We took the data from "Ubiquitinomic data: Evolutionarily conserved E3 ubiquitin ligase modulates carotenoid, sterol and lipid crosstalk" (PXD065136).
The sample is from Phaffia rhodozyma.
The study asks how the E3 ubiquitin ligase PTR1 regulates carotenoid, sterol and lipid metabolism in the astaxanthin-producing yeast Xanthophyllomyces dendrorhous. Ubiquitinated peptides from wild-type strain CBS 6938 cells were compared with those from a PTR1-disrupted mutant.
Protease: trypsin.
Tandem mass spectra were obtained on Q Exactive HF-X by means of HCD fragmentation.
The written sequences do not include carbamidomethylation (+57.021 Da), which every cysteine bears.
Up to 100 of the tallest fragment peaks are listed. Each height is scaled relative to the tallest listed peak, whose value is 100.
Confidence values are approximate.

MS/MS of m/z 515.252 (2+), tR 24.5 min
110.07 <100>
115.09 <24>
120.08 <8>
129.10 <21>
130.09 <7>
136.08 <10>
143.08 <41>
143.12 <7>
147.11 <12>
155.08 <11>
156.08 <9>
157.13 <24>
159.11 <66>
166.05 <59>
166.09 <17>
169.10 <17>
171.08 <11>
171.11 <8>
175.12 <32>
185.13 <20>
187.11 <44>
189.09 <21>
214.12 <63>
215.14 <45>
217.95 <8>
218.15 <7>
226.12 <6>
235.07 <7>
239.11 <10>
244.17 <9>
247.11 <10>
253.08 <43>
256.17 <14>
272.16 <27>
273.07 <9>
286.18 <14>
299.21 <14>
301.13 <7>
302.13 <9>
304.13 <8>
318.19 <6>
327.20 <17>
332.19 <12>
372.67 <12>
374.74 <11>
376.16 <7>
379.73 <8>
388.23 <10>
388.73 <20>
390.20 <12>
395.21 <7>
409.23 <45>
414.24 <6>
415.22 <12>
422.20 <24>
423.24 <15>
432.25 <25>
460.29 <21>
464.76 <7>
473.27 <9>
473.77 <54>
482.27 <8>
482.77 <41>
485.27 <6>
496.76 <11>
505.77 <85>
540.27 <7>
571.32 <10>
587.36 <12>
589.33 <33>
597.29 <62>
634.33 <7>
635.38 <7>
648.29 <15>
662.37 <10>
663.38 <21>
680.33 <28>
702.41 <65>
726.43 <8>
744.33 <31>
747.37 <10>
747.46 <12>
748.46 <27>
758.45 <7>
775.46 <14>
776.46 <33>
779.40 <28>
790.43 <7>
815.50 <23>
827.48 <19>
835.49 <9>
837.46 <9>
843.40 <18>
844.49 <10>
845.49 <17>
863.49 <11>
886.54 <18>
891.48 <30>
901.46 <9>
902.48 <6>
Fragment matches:
ion	m/z
y1	175.12
y3	409.23
y4	540.27
y5	597.29
y6	744.33
y6 2+	372.67
y7	843.40
y7 2+	422.20
b2	187.11
b3	286.18
y6-CH4SO	680.33
y7-CH4SO	779.40
y7-CH4SO 2+	390.20
b2-H2O	169.10
a2	159.11
VM[Oxidation]G internal	304.13
H immonium	110.07
Candidates:
- SVVM[Oxidation]GMPHR, probability 99%
Calculated mass: 1028.4896 Da
Matched intensity: 27%
Bond coverage: 6 of 8
Protein match: 2-oxoglutarate dehydrogenase, mitochondrial (A0A0F7SJU1)
Residues: 298-306
Neutral mass: 1028.489 Da